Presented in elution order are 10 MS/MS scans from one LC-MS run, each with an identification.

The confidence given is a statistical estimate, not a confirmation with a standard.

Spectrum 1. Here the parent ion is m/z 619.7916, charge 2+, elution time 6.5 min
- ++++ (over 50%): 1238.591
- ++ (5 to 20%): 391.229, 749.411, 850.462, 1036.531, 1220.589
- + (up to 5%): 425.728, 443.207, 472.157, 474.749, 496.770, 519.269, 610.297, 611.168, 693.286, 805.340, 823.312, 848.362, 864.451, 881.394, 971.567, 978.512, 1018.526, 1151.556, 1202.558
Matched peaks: 391.229 y3 +PFK, 749.411 y6 +ETK, 850.462 y7 +T, 1036.531 y9 +GE, 1151.556 y10 +D, 848.362 b8, 1018.526 y9-H2O, 1238.591 precursor
Peptide call: SDGETETKPFK
Reliability: 0.99
Cleavages seen: 5 of 10 | Protein's organism: Periconia digitata | Residues whose order the peaks leave open: G3-E4, E6-K8, P9-K11

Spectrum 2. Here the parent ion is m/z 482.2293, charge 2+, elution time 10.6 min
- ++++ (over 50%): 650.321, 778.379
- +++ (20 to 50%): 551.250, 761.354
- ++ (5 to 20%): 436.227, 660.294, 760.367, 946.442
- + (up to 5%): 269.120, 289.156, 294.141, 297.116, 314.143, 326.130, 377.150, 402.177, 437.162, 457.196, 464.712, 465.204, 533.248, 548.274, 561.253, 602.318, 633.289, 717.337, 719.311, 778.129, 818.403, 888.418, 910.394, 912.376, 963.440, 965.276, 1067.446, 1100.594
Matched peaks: 289.156 y2 +NR, 436.227 y3 +F, 551.250 y4 +D, 650.321 y5 +V, 778.379 y6 +Q, 314.143 b3 +GQQ, 533.248 y4-H2O, 633.289 y5-NH3, 760.367 y6-H2O, 761.354 y6-NH3, 888.418 y7-H2O, 297.116 b3-NH3
Peptide call: GQQVDFNR
Reliability: 0.99
Cleavages seen: 5 of 7 | Protein's organism: Periconia digitata | Residues whose order the peaks leave open: G1-Q2, N7-R8

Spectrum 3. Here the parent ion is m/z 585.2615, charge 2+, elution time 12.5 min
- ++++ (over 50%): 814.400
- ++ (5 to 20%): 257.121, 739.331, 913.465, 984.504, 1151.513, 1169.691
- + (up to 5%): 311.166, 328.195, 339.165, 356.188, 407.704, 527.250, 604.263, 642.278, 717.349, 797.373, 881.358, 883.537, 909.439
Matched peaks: 527.250 y5, 642.278 y6 +D, 739.331 y7 +P, 909.439 y9 +GL
Peptide call: EMGLPDGHADK
Reliability: 0.90
Cleavages seen: 4 of 10 | Protein's organism: Periconia digitata | Residues whose order the peaks leave open: E1-M2, G3-L4, G7-K11

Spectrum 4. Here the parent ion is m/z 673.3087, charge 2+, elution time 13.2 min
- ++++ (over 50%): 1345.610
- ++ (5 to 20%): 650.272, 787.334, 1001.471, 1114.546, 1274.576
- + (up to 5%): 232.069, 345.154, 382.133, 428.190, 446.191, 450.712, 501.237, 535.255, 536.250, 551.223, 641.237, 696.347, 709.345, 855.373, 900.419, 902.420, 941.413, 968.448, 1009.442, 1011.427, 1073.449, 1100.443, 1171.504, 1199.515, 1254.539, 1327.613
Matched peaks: 535.255 y4, 650.272 y5 +D, 787.334 y6 +H, 900.419 y7 +L, 450.712 y7++, 1001.471 y8 +T, 501.237 y8++, 1114.546 y9 +L, 1274.576 y10 +C[Carbamidomethyl], 232.069 b2 +AC[Carbamidomethyl], 345.154 b3 +L, 696.347 b6 +TLH, 1100.443 b9 +DEC[Carbamidomethyl], 1199.515 b10 +V, 428.190 b4-H2O, 1345.610 precursor, 382.133 HDE internal
Peptide call: AC[Carbamidomethyl]LTLHDEC[Carbamidomethyl]VK
Reliability: 0.99
Cleavages seen: 9 of 10 | Protein's organism: Periconia digitata | Residues whose order the peaks leave open: E8-C9

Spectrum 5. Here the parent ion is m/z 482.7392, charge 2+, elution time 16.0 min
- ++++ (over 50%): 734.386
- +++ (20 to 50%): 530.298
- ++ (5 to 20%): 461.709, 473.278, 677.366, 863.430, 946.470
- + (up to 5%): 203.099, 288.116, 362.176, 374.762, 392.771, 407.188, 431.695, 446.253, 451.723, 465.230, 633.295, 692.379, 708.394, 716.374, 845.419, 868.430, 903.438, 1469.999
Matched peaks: 473.278 y5, 530.298 y6 +G, 677.366 y7 +F, 734.386 y8 +G, 863.430 y9 +E, 288.116 b3 +TEG, 845.419 y9-H2O, 203.099 a2
Peptide call: TEGFGGAIGR
Reliability: 0.99
Cleavages seen: 5 of 9 | Protein's organism: Periconia digitata | Residues whose order the peaks leave open: G6-R10

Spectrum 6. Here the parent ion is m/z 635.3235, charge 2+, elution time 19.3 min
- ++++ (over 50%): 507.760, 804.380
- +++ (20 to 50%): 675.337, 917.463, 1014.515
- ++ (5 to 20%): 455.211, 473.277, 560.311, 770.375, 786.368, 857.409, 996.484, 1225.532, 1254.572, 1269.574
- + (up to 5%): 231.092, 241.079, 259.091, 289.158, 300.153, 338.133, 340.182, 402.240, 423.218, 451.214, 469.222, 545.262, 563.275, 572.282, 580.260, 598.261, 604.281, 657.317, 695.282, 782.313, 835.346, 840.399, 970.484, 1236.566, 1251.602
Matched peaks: 545.262 y5, 770.375 y7 +PQ, 857.409 y8 +S, 970.484 y9 +L, 300.153 b3 +ADL
Peptide call: ADLLSPQPSDAR
Reliability: 0.90
Cleavages seen: 4 of 11 | Protein's organism: Periconia digitata | Residues whose order the peaks leave open: A1-L3, P6-Q7, P8-R12

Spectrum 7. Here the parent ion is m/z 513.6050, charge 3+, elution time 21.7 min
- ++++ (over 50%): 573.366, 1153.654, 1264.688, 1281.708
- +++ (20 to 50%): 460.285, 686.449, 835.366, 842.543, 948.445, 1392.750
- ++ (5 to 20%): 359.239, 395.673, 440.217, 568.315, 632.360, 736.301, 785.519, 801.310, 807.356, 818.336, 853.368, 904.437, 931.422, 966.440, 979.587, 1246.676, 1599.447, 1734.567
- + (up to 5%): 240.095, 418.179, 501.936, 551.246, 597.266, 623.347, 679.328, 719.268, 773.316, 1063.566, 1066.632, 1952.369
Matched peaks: 359.239 y3 +ALR, 460.285 y4 +T, 573.366 y5 +L, 686.449 y6 +L, 785.519 y7 +V, 842.543 y8 +G, 979.587 y9 +H, 1066.632 y10 +S, 1153.654 y11 +S, 1281.708 y12 +Q, 853.368 b8, 966.440 b9 +L, 1264.688 y12-NH3, 632.360 y12-H2O++, 1392.750 y13-NH3, 240.095 b2-H2O, 736.301 b7-H2O, 835.366 b8-H2O, 418.179 b8-H2O++, 948.445 b9-H2O
Peptide call: EQQSSHGVLLTALR
Reliability: 0.99
Cleavages seen: 10 of 13 | Protein's organism: Periconia digitata | Residues whose order the peaks leave open: E1-Q2, A12-R14

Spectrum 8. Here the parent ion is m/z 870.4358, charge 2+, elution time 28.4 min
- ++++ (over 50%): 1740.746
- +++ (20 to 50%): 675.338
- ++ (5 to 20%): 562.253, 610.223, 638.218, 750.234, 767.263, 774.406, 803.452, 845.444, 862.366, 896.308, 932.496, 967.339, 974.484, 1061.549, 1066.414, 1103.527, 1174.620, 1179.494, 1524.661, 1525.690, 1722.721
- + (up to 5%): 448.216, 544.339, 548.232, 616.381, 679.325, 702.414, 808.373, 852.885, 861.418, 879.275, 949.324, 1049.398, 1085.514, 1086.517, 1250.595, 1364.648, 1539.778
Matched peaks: 544.339 y5, 702.414 y7 +SA, 803.452 y8 +T, 932.496 y9 +E, 1061.549 y10 +E, 1174.620 y11 +L, 1539.778 y14 +TTY, 679.325 b6, 808.373 b7 +E, 548.232 b5-H2O, 861.418 precursor-H2O++
Peptide call: AETTYLEETSAGNIIK
Reliability: 0.90
Cleavages seen: 7 of 15 | Protein's organism: Periconia digitata | Residues whose order the peaks leave open: A1-E2, T3-Y5, S10-A11, G12-K16
Further peaks fit a co-eluting peptide: SEC[Carbamidomethyl]NFEEAVLNTDGR [z=2] - 562.253 y5, 638.218 b5, 675.338 y6, 767.263 b6, 774.406 y7, 845.444 y8, 896.308 b7, 967.339 b8, 974.484 y9, 1103.527 y10, 1179.494 b10, 1250.595 y11, 1524.661 y13

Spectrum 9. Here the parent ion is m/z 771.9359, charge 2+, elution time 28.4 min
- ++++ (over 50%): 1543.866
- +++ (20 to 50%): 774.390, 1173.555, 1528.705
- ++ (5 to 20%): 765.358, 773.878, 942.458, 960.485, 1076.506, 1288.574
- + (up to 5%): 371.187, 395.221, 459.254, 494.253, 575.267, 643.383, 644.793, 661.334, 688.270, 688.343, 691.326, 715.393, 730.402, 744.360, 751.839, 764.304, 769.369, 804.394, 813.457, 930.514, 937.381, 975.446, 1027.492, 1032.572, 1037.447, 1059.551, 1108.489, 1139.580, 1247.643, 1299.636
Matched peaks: 459.254 y5, 643.383 y7 +AL, 730.402 y8 +S, 930.514 y10 +TV, 715.393 y15++, 813.457 b8
Peptide call: LPSTITTVSALPAGSK
Reliability: 0.90
Cleavages seen: 5 of 15 | Protein's organism: Periconia digitata | Residues whose order the peaks leave open: P2-T6, T7-V8, A10-L11, P12-K16

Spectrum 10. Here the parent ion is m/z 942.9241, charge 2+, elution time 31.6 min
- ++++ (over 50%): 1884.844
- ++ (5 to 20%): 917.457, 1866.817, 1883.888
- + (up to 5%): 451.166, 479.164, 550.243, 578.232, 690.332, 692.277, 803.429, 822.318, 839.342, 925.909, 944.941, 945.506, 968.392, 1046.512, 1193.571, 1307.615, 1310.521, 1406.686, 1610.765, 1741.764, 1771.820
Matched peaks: 690.332 y7, 803.429 y8 +L, 917.457 y9 +N, 1046.512 y10 +E, 1193.571 y11 +F, 1307.615 y12 +N, 1406.686 y13 +V, 1610.765 y15 +GF, 479.164 b4, 578.232 b5 +V, 692.277 b6 +N, 839.342 b7 +F, 968.392 b8 +E, 1310.521 b11 +NLD, 822.318 b7-NH3, 550.243 a5, 1884.844 precursor
Peptide call: NC[Carbamidomethyl]GFVNFENLDSAAQAK
Reliability: 0.99
Cleavages seen: 9 of 16 | Protein's organism: Periconia digitata | Residues whose order the peaks leave open: N1-C2, G3-F4, S12-K17

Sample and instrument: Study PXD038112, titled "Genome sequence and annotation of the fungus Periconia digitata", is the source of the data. Sample from Periconia digitata. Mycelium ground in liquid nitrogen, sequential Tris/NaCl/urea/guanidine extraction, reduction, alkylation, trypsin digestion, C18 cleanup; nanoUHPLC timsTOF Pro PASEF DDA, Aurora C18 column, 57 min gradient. Sample conditions: strain: Y3 (CNCM I-4278); material: mycelium. Digest: trypsin. What were the spectra measured on? timsTOF Pro.